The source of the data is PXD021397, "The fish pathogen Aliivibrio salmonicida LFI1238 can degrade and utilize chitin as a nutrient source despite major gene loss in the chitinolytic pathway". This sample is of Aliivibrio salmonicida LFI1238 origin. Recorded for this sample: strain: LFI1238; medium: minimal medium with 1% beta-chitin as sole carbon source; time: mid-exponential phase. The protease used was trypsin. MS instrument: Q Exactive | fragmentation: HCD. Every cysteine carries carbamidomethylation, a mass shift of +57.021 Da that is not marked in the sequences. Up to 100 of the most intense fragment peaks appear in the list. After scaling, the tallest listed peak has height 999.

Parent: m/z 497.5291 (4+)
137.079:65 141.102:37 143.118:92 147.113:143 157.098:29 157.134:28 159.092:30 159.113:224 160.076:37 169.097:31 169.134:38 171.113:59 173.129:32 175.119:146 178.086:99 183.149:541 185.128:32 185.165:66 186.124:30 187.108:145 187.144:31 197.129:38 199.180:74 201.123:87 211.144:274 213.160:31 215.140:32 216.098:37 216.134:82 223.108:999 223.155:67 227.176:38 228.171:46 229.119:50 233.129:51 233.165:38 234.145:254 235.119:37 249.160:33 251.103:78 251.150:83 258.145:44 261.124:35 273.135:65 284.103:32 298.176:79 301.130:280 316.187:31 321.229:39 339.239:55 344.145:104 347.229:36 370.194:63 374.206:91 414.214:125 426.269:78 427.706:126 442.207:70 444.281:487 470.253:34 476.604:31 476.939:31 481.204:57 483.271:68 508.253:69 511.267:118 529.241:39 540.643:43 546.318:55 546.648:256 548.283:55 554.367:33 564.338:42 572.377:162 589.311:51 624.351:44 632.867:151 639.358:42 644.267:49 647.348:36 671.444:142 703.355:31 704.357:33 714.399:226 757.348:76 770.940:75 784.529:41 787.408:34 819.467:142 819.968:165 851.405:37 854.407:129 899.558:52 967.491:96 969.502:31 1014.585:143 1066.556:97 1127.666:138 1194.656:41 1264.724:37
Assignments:
y1 +K 147.113
y2 +S 234.145
y3 +I 347.229
y4 +P 444.281
y5 +K 572.377
y6 +V 671.444
y7 +I 784.529
y8 +N[+0.9840] 899.558
y9 +D 1014.585
y10 +I 1127.666
y10^2 564.338
y11 +H 1264.724
y11^2 632.867
y12^2 +Y 714.399
y12^3 476.604
y13^2 +I 770.940
y14^2 +P 819.467
y14^3 546.648
b2 +VS 187.108
y2-H2O 216.134
y4-H2O 426.269
y5-H2O 554.367
y11-NH3^2 624.351
b2-H2O 169.097
a2 159.113
int PIS 298.176
int KPI 339.239
int IDN[+0.9840] 344.145
int YPI 374.206
int IYH 414.214
int HIDN[+0.9840] 481.204
int PIYH 511.267
int YHID 529.241
y12^3+i 476.939
y14^2+i 819.968
Proposed peptide: VSYPIYHIDN[+0.9840]IVKPISK [99%]
Elemental formula: C94H147N21O26; Calculated monoisotopic mass: 1986.0826 Da; Error: +2.4 ppm; Explained intensity: 43%; Bond coverage: 15 of 16; Protein match: Phosphoenolpyruvate carboxykinase (ATP) (pckA, B6EGP7); Protein positions: 334-350; Organism: Aliivibrio salmonicida; Neutral mass: 1986.087 Da; Stretches of unproven order: V1-S2